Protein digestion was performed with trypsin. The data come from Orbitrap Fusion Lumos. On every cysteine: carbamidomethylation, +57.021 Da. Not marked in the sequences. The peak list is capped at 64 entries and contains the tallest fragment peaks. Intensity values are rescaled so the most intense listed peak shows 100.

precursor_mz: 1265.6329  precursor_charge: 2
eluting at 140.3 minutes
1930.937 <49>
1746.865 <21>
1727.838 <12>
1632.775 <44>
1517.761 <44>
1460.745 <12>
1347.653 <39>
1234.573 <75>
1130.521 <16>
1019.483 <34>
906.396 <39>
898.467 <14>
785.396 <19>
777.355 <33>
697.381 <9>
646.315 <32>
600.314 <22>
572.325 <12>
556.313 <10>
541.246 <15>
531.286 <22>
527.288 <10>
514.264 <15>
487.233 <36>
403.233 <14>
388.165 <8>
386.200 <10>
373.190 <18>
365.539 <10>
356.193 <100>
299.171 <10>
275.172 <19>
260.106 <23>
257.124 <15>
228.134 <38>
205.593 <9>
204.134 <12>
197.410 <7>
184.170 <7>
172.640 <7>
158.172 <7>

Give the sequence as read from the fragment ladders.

For the precursor at m/z 1265.6329 in charge state 2+, the neutral mass is 2529.251 Da.

y series from the C-terminal end, starting value H2O + H+ (19.018):
y2 204.134: +185.116 = a gap consistent with G + K
y3 275.172: +71.038 = A
y4 403.233: +128.061 = Q
y5 531.286: +128.053 = Q
y6 646.315: +115.029 = D
y7 777.355: +131.040 = M
y8 906.396: +129.041 = E
y9 1019.483: +113.087 = L/I
y11 1234.573: +215.090 = a gap consistent with N + T, or Q + S
y12 1347.653: +113.080 = L/I
y13 1460.745: +113.092 = L/I
y14 1517.761: +57.016 = G
y15 1632.775: +115.014 = D
y ion 1930.937: +298.162 = residues not identified by this step
From: last y ion; to: whole peptide (MH+); difference: 599.32 = residues not identified by this step

Reading the b ions from the N-terminus, with a proton (1.007) as the start:
b2 228.134: +227.127 = a gap consistent with A + R, or L/I + N, or Q + V
b3 356.193: +128.059 = Q
b4 487.233: +131.040 = M
b5 600.314: +113.081 = L/I
b7 785.396: +185.082 = a gap consistent with A + N, or G + Q

b 785.396 plus y 1632.775 differs from the neutral mass plus two protons by 113.09 = L/I

From these steps alone: (227.127 Da)QML(185.082 Da)LDGLL(215.090 Da)LEMDQQA(185.116 Da). L = Leu or Ile.

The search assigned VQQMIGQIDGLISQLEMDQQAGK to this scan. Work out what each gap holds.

The gap of 227.127 is VQ, calculated 227.127.
The gap of 185.082 is GQ, calculated 185.080.
The gap of 215.090 is SQ, calculated 215.091.
The gap of 185.116 is GK, calculated 185.116.
Whole peptide: calculated 2529.257 Da, measured 2529.251.

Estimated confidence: very high
Fragment annotation:
| m/z | ion |
|---|---|
| 204.134 | y2 |
| 228.134 | b2 |
| 257.124 | QQ internal |
| 260.106 | QM internal |
| 275.172 | y3 |
| 299.171 | IGQ internal |
| 356.193 | b3 |
| 373.190 | QMI internal |
| 386.200 | y4-17 |
| 388.165 | QQM internal |
| 403.233 | y4 |
| 487.233 | b4 |
| 514.264 | y5-17 |
| 531.286 | y5 |
| 572.325 | a5 |
| 600.314 | b5 |
| 646.315 | y6 |
| 777.355 | y7 |
| 785.396 | b7 |
| 906.396 | y8 |
| 1019.483 | y9 |
| 1130.521 | y10-17 |
| 1234.573 | y11 |
| 1347.653 | y12 |
| 1460.745 | y13 |
| 1517.761 | y14 |
| 1632.775 | y15 |
| 1930.937 | y18 |